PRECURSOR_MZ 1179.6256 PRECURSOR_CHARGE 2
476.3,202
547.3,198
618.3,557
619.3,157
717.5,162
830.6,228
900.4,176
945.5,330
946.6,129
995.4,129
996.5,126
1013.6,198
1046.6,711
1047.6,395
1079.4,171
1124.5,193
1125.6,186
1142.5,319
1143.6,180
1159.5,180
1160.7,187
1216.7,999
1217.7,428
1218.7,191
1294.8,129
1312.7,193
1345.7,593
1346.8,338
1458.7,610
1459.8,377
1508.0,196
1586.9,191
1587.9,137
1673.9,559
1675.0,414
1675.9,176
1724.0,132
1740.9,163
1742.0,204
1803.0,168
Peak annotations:
- y_4+, 476.3
- y_5+, 547.3
- y_6+, 618.3
- y_6+ isotope, 619.3
- y_7+, 717.5
- y_8+, 830.6
- b_9+, 900.4
- y_9+, 945.5
- y_9+ isotope, 946.6
- b_10-H2O+, 995.4
- b_10+, 1013.6
- y_10+, 1046.6
- y_10+ isotope, 1047.6
- y_21++, 1079.4
- b_11+, 1142.5
- b_11+ isotope, 1143.6
- y_11+, 1159.5
- y_12+, 1216.7
- y_12+ isotope, 1217.7
- b_13-H2O+, 1294.8
- b_13+, 1312.7
- y_13+, 1345.7
- y_13+ isotope, 1346.8
- y_14+, 1458.7
- y_14+ isotope, 1459.8
- y_15+, 1586.9
- y_15+ isotope, 1587.9
- y_16+, 1673.9
- y_16+ isotope, 1675.0
- b_17+, 1740.9
- b_17+ isotope, 1742.0
Best candidate: SLAGDLQSQLEGLTDLVAASEIK, probability 0.99
PTMs: none
Bonds covered: 14 of 22
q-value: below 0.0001
Residues the ladder does not order: S1-L2, A3-Q7, S20-K23

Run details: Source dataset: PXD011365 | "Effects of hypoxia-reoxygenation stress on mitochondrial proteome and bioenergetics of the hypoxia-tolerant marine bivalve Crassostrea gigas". The sample was taken from Magallana gigas. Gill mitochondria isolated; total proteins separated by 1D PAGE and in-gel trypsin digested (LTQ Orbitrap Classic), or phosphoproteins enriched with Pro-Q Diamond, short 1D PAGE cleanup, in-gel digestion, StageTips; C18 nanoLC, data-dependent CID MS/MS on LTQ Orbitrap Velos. Conditions of this sample: material: gill mitochondria; extract: phosphoprotein-enriched mitochondrial proteins. The protein sample was treated with trypsin for digestion. Fragment tolerance: 0.5 m/z.